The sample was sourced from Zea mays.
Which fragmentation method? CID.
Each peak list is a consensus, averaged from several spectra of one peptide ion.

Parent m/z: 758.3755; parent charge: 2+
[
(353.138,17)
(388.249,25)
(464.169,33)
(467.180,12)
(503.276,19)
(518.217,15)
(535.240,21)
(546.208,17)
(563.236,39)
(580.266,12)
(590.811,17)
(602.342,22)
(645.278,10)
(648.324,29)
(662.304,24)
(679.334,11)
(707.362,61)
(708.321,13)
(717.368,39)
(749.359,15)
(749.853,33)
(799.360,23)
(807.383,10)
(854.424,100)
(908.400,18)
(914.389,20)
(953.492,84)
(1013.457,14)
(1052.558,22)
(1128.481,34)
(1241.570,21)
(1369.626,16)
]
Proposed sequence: GYDQVVHDVDLQK
Assignment confidence: 0.99
Close rivals: n/a
Elemental formula: C66H102N18O23 | Backbone bonds with an ion: 11 of 12
Interpreted peaks:
388.249 y3
503.276 y4
602.342 y5
717.368 y6
854.424 y7
953.492 y8
1052.558 y9
590.811 y10++
648.324 y11++
464.169 b4
563.236 b5
662.304 b6
799.360 b7
914.389 b8
1013.457 b9
1128.481 b10
1241.570 b11
1369.626 b12
546.208 b5-NH3
645.278 b6-NH3
535.240 a5
749.359 precursor-H2O++
749.853 precursor-NH3++
467.180 internal HDVD